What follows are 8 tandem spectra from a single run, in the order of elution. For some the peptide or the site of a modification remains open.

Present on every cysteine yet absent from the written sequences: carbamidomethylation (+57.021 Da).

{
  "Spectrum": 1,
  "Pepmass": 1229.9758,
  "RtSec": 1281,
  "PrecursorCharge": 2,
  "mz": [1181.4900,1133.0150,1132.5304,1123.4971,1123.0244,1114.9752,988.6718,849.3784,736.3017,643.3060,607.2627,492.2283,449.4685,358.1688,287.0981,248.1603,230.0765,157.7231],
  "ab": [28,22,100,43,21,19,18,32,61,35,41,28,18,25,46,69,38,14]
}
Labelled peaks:
mz,ion
248.16,y2
492.23,y4
607.26,y5
736.30,y6
849.38,y7
230.08,b2
287.10,b3
643.31,b6
Peptide candidates:
#1 NDGVKES(ph)SES(ph)TNTTIEDEDTK (very low, 15%)
#2 NDGVKESS(ph)ES(ph)TNTTIEDEDTK (very low, 15%)
#3 NDGVKES(ph)S(ph)ESTNTTIEDEDTK (very low, 15%)
#4 NDGVKESS(ph)EST(ph)NTTIEDEDTK (very low, 10%)
Measured neutral mass: 2457.937 Da

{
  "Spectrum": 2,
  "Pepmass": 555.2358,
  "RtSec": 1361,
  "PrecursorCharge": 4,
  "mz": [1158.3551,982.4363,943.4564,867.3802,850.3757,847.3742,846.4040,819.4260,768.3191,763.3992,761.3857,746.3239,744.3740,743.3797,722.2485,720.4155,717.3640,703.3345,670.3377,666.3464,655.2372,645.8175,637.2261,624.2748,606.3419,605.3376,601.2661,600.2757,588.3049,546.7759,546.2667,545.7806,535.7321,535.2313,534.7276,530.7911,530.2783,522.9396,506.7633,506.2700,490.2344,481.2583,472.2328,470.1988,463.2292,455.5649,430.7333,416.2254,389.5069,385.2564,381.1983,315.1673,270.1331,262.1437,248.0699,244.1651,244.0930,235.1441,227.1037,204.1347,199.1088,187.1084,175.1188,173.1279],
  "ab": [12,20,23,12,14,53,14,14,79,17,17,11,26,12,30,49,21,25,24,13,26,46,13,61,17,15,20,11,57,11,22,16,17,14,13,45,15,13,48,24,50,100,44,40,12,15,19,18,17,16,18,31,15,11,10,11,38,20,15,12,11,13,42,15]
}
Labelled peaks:
mz,ion
175.12,y1
761.39,y6
381.20,y6++
430.73,y7++
481.26,y8++
530.79,y9++
588.30,y10++
645.82,y11++
703.33,y12++
1158.36,b10
743.38,y6-H2O
315.17,internal AKD
Peptide candidates:
#1 TAKDS(ph)DDDDDVTVTVDRDR (moderate, 70%)
#2 T(ph)AKDSDDDDDVTVTVDRDR (very low, 20%)
Organism: Mus musculus | Measured neutral mass: 2216.914 Da

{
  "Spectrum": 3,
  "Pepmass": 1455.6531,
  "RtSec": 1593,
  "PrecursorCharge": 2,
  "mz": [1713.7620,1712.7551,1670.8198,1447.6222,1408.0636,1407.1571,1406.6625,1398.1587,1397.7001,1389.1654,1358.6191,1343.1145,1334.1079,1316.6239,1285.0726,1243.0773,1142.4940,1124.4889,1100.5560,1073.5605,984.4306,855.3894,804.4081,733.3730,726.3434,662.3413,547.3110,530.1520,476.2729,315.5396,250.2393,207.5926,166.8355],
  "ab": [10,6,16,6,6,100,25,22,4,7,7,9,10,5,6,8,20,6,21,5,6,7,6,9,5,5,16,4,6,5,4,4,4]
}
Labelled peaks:
mz,ion
476.27,y4
547.31,y5
662.34,y6
733.37,y7
804.41,y8
1100.56,y11
1316.62,y13
1670.82,y16
726.34,b8-H2O
855.39,b9-H2O
984.43,b10-H2O
1142.49,b12-H3PO4
1447.62,b14-H2O
1712.76,b17-H3PO4
1406.66,p-H3PO4++
1713.76,b17-H3PO4 isotope
Peptide candidates:
#1 KAEGAGTEEEGT(ph)PKESEPQAAADATEVK (low, 55%)
#2 KAEGAGT(ph)EEEGTPKESEPQAAADATEVK (very low, 35%)
Organism: Mus musculus | Measured neutral mass: 2909.292 Da

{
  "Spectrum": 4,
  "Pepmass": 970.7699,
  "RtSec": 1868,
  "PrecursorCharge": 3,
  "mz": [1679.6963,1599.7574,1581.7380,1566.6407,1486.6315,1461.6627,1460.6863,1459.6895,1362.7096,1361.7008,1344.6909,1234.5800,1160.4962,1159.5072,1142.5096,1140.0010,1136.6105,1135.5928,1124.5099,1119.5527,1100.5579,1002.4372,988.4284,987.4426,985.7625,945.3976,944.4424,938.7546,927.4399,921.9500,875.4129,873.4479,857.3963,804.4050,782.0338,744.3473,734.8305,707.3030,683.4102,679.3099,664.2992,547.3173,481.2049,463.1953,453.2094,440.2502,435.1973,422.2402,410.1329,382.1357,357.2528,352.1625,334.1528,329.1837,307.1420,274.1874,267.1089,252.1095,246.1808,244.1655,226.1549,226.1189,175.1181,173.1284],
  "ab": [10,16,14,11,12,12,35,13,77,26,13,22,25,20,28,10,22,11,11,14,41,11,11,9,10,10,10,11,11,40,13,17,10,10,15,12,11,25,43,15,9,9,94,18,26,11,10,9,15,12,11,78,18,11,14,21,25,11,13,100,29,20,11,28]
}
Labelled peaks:
mz,ion
246.18,y2
547.32,y5
804.41,y8
1100.56,y11
329.18,b3
744.35,b8
1002.44,b10
1160.50,b12
1140.00,y21-NH3++
1142.51,b12-H2O
945.40,b18-H2O++
Peptide candidates:
#1 KAEGAGTEEEGTPKES(ph)EPQAAADATEVK (high, 85%)
#2 KAEGAGTEEEGT(ph)PKESEPQAAADATEVK (very low, 5%)
Precursor mass error: +2.2 ppm | Organism: Mus musculus | Measured neutral mass: 2909.288 Da | Order taken from the database: K1-E3, G4-E8, G11-T12, P13-E17, P18-A20, A21-D23, A24-E26, V27-K28

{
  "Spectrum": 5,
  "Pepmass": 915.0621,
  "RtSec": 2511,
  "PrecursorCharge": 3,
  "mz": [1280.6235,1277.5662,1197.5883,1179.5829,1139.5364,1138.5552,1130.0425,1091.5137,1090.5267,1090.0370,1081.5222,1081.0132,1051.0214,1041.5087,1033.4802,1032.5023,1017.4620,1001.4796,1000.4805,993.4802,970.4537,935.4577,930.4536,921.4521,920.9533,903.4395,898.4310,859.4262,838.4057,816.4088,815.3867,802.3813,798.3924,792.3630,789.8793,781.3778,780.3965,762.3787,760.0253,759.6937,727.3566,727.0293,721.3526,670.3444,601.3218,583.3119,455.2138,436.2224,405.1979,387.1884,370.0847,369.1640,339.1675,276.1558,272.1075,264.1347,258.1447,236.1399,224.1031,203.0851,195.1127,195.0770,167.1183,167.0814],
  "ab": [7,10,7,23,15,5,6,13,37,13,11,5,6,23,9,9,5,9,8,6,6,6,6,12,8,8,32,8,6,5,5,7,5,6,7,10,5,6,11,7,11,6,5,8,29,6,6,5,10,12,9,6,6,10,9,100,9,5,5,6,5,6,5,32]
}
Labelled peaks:
mz,ion
276.16,y2
405.20,y3
601.32,y5
1277.57,y10
203.09,b2
370.08,b3
258.14,y2-H2O
387.19,y3-H2O
583.31,y5-H2O
670.34,y6-H3PO4
798.39,y7-H3PO4
935.46,y8-H3PO4
1179.58,y10-H3PO4
1280.62,y11-H3PO4
920.95,y17-H3PO4++
1041.51,y20-H3PO4++
1090.04,y21-H3PO4++
1138.56,y22-H3PO4++
272.11,b3-H3PO4
369.16,b4-H3PO4
339.17,internal PPSG
436.22,internal PPPSG
455.21,internal PVEE
921.45,y17-H3PO4++ isotope
Peptide candidates:
#1 MAS(ph)PPPSGPPSAAHTPFHQS(ph)PVEEK (high, 95%)
Precursor mass error: +3.4 ppm | Organism: Mus musculus | Measured neutral mass: 2742.164 Da | Order taken from the database: M1-A2, P4-T15, P16-S20, P21-V22, E24-K25

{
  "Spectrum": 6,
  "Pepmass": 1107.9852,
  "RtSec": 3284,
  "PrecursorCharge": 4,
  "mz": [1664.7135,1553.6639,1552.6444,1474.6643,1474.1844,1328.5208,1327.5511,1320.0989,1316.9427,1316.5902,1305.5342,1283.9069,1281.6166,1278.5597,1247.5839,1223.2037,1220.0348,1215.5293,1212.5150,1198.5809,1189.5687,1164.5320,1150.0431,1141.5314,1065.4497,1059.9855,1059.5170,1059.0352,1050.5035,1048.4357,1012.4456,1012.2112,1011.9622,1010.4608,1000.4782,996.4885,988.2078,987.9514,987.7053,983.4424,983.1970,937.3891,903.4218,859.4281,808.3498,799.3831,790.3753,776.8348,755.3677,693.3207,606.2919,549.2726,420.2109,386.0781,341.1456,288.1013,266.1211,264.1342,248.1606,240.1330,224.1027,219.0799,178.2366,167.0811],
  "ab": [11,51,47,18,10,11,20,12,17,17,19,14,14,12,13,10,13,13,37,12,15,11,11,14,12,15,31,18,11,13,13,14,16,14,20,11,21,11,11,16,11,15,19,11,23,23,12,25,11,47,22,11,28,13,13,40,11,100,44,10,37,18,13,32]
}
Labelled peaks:
mz,ion
248.16,y2
420.21,y4
606.29,y5
693.32,y6
808.35,y7
937.39,y8
1065.45,y9
1212.52,y10
1327.55,y11
1552.64,y13
776.83,y13++
1283.91,y35+++
219.08,b2
386.08,b3
1048.44,y9-NH3
288.10,b3-H3PO4
341.15,internal PQD
Peptide candidates:
#1 M(ox)AS(ph)PPPSGPPSAAHTPFHQSPVEEKSEPQDFQEDSWGDTK (moderate, 75%)
#2 M(ox)ASPPPSGPPSAAHTPFHQS(ph)PVEEKSEPQDFQEDSWGDTK (very low, 10%)
Organism: Mus musculus | Measured neutral mass: 4427.912 Da

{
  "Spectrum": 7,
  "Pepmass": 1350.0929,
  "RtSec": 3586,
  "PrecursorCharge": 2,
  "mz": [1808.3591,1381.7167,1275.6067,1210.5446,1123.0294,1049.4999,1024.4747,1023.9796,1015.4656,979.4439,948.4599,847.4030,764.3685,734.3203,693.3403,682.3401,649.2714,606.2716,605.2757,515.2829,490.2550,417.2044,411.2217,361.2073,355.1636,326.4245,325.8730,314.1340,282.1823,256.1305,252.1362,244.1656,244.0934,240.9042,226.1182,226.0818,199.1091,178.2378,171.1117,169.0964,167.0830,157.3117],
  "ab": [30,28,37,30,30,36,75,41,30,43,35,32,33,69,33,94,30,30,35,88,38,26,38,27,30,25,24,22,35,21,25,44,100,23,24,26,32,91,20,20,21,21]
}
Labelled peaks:
mz,ion
361.21,y3
490.26,y4
605.28,y5
734.32,y6
847.40,y7
948.46,y8
1049.50,y9
244.09,b2
1023.98,y19-H3PO4++
1123.03,y21-H3PO4++
226.08,b2-H2O
282.18,internal PAL
411.22,internal PALE
1024.47,y19-H3PO4++ isotope
Peptide candidates:
#1 ENIPTPALESTES(ph)SNTTIEDEDVK (low, 40%)
#2 ENIPTPALES(ph)TESSNTTIEDEDVK (very low, 15%)
#3 ENIPTPALESTESS(ph)NTTIEDEDVK (very low, 15%)
#4 ENIPTPALEST(ph)ESSNTTIEDEDVK (very low, 10%)
Organism: Mus musculus | Measured neutral mass: 2698.171 Da

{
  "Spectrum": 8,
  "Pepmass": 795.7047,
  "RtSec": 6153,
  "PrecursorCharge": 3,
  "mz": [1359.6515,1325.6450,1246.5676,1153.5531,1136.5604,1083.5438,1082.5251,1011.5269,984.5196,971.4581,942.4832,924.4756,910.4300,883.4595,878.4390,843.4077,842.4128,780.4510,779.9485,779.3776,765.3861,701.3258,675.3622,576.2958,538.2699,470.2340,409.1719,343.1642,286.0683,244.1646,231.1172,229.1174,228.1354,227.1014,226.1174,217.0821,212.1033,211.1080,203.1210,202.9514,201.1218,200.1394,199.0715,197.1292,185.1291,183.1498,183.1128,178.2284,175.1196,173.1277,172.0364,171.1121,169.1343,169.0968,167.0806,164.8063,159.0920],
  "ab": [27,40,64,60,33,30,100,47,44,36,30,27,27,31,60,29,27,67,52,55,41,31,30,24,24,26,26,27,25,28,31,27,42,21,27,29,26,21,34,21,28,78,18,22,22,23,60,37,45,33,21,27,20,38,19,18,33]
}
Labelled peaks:
mz,ion
244.16,y2
910.43,y8
1082.53,y10
1153.55,y11
1325.65,y13
842.41,y17++
971.46,y19++
228.14,b2
343.16,b3
211.11,b2-NH3
200.14,a2
Peptide candidates:
#1 QVDTEEAGMVTAATASNVKAS(ph)PK (moderate, 80%)
#2 QVDTEEAGMVTAATAS(ph)NVKASPK (very low, 10%)
Organism: Mus musculus | Measured neutral mass: 2384.092 Da

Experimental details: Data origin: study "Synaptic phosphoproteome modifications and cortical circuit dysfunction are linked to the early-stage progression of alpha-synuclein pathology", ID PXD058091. In terms of species, the sample is from Mus musculus. The sample: strain: C57; material: sensorimotor cortex homogenate; treatment: monomeric alpha-synuclein (control); time: 3 months post-injection; extract: phosphopeptide enrichment (PolyMAC). Peptides were produced with trypsin as the protease. Acquisition: HCD on Orbitrap Fusion Lumos.